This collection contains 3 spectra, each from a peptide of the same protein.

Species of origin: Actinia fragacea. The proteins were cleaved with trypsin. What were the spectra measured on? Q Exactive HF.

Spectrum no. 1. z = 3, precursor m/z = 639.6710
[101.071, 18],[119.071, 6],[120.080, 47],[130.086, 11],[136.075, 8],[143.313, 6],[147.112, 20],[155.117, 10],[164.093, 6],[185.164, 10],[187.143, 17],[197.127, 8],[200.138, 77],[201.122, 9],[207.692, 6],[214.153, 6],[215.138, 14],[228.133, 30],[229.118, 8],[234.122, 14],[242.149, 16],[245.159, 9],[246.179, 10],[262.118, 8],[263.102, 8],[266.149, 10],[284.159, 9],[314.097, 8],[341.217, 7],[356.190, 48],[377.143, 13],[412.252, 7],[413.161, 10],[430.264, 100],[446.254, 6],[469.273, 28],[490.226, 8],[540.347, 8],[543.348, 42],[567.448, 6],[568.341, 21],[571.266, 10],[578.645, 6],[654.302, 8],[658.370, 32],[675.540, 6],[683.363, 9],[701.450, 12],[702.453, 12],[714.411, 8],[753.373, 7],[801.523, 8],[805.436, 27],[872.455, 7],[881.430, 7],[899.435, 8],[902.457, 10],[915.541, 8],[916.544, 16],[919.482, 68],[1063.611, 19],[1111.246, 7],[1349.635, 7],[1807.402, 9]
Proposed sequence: NIQLVDDTVNFDLPSVK
Estimated confidence: near certain, 99%
Assigned peaks:
[101.071, 18] [Imm-Q],[119.071, 6] [?],[120.080, 47] [Imm-F],[130.086, 11] [y1-NH3],[136.075, 8] [?],[143.313, 6] [?],[147.112, 20] [y1],[155.117, 10] [?],[164.093, 6] [?],[185.164, 10] [?],[187.143, 17] [?],[197.127, 8] [?],[200.138, 77] [a2],[201.122, 9] [TV internal],[207.692, 6] [?],[214.153, 6] [IQ-CO internal],[215.138, 14] [?],[228.133, 30] [b2],[229.118, 8] [DL internal],[234.122, 14] [NF-CO internal],[242.149, 16] [IQ internal],[245.159, 9] [?],[246.179, 10] [y2],[262.118, 8] [NF internal],[263.102, 8] [FD internal],[266.149, 10] [PSV-H2O internal],[284.159, 9] [PSV internal],[314.097, 8] [?],[341.217, 7] [QLV internal],[356.190, 48] [b3],[377.143, 13] [NFD internal],[412.252, 7] [y4-H2O],[413.161, 10] [?],[430.264, 100] [y4],[446.254, 6] [?],[469.273, 28] [b4],[490.226, 8] [NFDL internal],[540.347, 8] [a5],[543.348, 42] [y5],[567.448, 6] [?],[568.341, 21] [b5],[571.266, 10] [?],[578.645, 6] [?],[654.302, 8] [?],[658.370, 32] [y6],[675.540, 6] [?],[683.363, 9] [b6],[701.450, 12] [?],[702.453, 12] [?],[714.411, 8] [?],[753.373, 7] [?],[801.523, 8] [?],[805.436, 27] [y7],[872.455, 7] [?],[881.430, 7] [b8-H2O],[899.435, 8] [b8],[902.457, 10] [y8-NH3],[915.541, 8] [?],[916.544, 16] [?],[919.482, 68] [y8],[1063.611, 19] [?],[1111.246, 7] [?],[1349.635, 7] [y12],[1807.402, 9] [?]

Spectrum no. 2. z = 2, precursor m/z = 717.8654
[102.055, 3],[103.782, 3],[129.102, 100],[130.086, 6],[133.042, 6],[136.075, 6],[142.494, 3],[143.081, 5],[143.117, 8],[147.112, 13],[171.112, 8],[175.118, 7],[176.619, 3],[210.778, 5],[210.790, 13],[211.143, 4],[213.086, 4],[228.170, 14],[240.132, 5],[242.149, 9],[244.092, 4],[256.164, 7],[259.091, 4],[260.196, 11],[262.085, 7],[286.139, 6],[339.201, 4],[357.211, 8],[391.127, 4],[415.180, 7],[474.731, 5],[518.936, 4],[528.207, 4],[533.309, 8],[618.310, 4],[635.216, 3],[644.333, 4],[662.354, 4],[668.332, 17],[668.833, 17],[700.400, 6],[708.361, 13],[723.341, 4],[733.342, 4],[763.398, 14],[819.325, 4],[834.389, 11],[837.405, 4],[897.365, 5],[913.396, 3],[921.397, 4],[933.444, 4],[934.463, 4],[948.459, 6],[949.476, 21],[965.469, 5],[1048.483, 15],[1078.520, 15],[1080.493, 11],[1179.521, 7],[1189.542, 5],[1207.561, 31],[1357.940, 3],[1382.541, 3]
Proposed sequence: VKEEWTEC(cam)ILK
Estimated confidence: near certain, 99%
Assigned peaks:
[102.055, 3] [Imm-E],[103.782, 3] [?],[129.102, 100] [y1-H2O],[130.086, 6] [y1-NH3],[133.042, 6] [Imm-C(cam)],[136.075, 6] [?],[142.494, 3] [?],[143.081, 5] [?],[143.117, 8] [?],[147.112, 13] [y1],[171.112, 8] [?],[175.118, 7] [?],[176.619, 3] [?],[210.778, 5] [?],[210.790, 13] [?],[211.143, 4] [b2-NH3],[213.086, 4] [?],[228.170, 14] [b2],[240.132, 5] [?],[242.149, 9] [?],[244.092, 4] [?],[256.164, 7] [?],[259.091, 4] [?],[260.196, 11] [y2],[262.085, 7] [?],[286.139, 6] [?],[339.201, 4] [b3-H2O],[357.211, 8] [b3],[391.127, 4] [TEC(cam) internal],[415.180, 7] [?],[474.731, 5] [?],[518.936, 4] [?],[528.207, 4] [?],[533.309, 8] [y4],[618.310, 4] [?],[635.216, 3] [?],[644.333, 4] [?],[662.354, 4] [y5],[668.332, 17] [y10^2+],[668.833, 17] [y10^2+ 13C],[700.400, 6] [?],[708.361, 13] [?],[723.341, 4] [?],[733.342, 4] [?],[763.398, 14] [y6],[819.325, 4] [?],[834.389, 11] [?],[837.405, 4] [?],[897.365, 5] [?],[913.396, 3] [?],[921.397, 4] [?],[933.444, 4] [?],[934.463, 4] [?],[948.459, 6] [?],[949.476, 21] [y7],[965.469, 5] [?],[1048.483, 15] [?],[1078.520, 15] [y8],[1080.493, 11] [?],[1179.521, 7] [?],[1189.542, 5] [y9-H2O],[1207.561, 31] [y9],[1357.940, 3] [?],[1382.541, 3] [?]

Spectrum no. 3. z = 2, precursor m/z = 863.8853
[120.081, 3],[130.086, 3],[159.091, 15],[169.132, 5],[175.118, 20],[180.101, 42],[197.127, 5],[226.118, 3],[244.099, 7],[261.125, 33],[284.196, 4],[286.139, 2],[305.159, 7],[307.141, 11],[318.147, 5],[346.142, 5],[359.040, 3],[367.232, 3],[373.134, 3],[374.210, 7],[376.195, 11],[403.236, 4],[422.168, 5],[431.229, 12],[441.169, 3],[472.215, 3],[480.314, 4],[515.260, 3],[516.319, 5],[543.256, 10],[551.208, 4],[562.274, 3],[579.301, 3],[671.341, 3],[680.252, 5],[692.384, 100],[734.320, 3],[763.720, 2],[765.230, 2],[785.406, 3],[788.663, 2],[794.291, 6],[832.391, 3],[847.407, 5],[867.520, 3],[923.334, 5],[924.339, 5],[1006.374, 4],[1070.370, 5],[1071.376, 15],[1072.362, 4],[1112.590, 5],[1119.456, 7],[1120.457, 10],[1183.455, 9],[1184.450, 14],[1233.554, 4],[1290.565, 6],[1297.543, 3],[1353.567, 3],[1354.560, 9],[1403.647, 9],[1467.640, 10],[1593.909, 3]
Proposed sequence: LM(ox)LGILM(ox)ENEEDC(cam)K
Estimated confidence: near certain, 99%
Assigned peaks:
[120.081, 3] [?],[130.086, 3] [y1-NH3],[159.091, 15] [?],[169.132, 5] [?],[175.118, 20] [?],[180.101, 42] [?],[197.127, 5] [b2-CH4SO],[226.118, 3] [?],[244.099, 7] [?],[261.125, 33] [b2],[284.196, 4] [LGI internal],[286.139, 2] [?],[305.159, 7] [?],[307.141, 11] [y2],[318.147, 5] [M(ox)LG internal],[346.142, 5] [?],[359.040, 3] [?],[367.232, 3] [b4-CH4SO],[373.134, 3] [ENE internal],[374.210, 7] [b3],[376.195, 11] [?],[403.236, 4] [a4],[422.168, 5] [y3],[431.229, 12] [b4],[441.169, 3] [?],[472.215, 3] [?],[480.314, 4] [b5-CH4SO],[515.260, 3] [?],[516.319, 5] [?],[543.256, 10] [?],[551.208, 4] [y4],[562.274, 3] [?],[579.301, 3] [?],[671.341, 3] [?],[680.252, 5] [y5],[692.384, 100] [?],[734.320, 3] [?],[763.720, 2] [?],[765.230, 2] [?],[785.406, 3] [?],[788.663, 2] [?],[794.291, 6] [y6],[832.391, 3] [?],[847.407, 5] [?],[867.520, 3] [?],[923.334, 5] [y7],[924.339, 5] [y7 13C],[1006.374, 4] [y8-CH4SO],[1070.370, 5] [y8],[1071.376, 15] [?],[1072.362, 4] [?],[1112.590, 5] [?],[1119.456, 7] [y9-CH4SO],[1120.457, 10] [?],[1183.455, 9] [y9],[1184.450, 14] [?],[1233.554, 4] [?],[1290.565, 6] [?],[1297.543, 3] [?],[1353.567, 3] [y11],[1354.560, 9] [?],[1403.647, 9] [?],[1467.640, 10] [?],[1593.909, 3] [?]

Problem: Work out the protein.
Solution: Hemicentin-1-like (LOC116297261, A0A6P8I0R0, Actinia tenebrosa).

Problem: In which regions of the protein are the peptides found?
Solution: VKEEWTECILK (118-128), LMLGILMENEEDCK (527-540), NIQLVDDTVNFDLPSVK (917-933).

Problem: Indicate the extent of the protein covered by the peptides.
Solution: 42 of 1064 residues (4%).